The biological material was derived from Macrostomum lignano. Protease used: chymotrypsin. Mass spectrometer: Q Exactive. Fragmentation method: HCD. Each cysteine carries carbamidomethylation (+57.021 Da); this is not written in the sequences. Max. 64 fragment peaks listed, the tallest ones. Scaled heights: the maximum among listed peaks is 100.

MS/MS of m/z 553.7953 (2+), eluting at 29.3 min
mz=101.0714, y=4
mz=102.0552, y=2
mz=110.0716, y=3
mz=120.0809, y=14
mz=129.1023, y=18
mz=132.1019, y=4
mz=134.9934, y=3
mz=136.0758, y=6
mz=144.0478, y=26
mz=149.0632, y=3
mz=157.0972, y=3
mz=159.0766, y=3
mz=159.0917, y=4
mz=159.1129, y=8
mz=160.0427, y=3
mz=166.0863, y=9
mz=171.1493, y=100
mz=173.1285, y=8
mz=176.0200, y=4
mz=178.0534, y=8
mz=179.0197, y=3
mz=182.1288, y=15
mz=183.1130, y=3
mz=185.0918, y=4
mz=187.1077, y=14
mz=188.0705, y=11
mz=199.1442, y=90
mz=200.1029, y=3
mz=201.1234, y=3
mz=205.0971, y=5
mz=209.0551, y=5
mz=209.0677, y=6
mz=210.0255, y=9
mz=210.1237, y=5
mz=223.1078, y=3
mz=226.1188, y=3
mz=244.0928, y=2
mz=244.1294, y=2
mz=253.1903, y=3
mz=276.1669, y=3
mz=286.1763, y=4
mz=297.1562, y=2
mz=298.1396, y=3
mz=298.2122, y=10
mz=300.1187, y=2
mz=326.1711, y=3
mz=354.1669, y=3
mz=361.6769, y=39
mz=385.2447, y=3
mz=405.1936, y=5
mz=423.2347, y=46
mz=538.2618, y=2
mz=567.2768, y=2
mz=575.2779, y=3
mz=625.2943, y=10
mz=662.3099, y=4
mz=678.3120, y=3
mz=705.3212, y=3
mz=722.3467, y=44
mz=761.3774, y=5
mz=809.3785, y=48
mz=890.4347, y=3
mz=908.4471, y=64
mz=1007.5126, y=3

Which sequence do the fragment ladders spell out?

The neutral mass of the precursor (m/z 553.7953, 2+) is 1105.576 Da.

We read the y series from the C-terminus, starting from water plus a proton (19.018):
y1 166.0863: +147.0685 = F
y3 423.2347: +257.1484 = a gap that fits E + K, or R + T (order open)
y4 538.2618: +115.0271 = D
y5 625.2943: +87.0325 = S
y6 722.3467: +97.0524 = P
y7 809.3785: +87.0318 = S
y8 908.4471: +99.0686 = V
y9 1007.5126: +99.0655 = V
Step from the final y ion to the whole peptide (MH+): 99.07 = V

Series: b; read from: N-terminus; start: a proton (1.007):
b2 199.1442: +198.1369 = tentatively V + V
b3 298.2122: +99.0680 = V
b4 385.2447: +87.0325 = S

That gives VVVSPSD{257.1484}F; these steps do not settle the rest.

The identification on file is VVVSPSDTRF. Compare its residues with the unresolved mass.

The gap of 257.1484 is TR, calculated 257.149.
Calculated mass 1105.577 Da; observed 1105.576 Da.

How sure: near certain, 99%
What each peak is:
120.0809 → immonium F
157.0972 → SP-28 internal
159.1129 → VS-28 internal
166.0863 → y1
171.1493 → a2
185.0918 → SP internal
187.1077 → VS internal
199.1442 → b2
286.1763 → VVS internal
298.2122 → b3
300.1187 → PSD internal
361.6769 → y6^2+
385.2447 → b4
405.1936 → y7^2+
423.2347 → y3
538.2618 → y4
625.2943 → y5
705.3212 → y6-17
722.3467 → y6
809.3785 → y7
890.4347 → y8-18
908.4471 → y8
1007.5126 → y9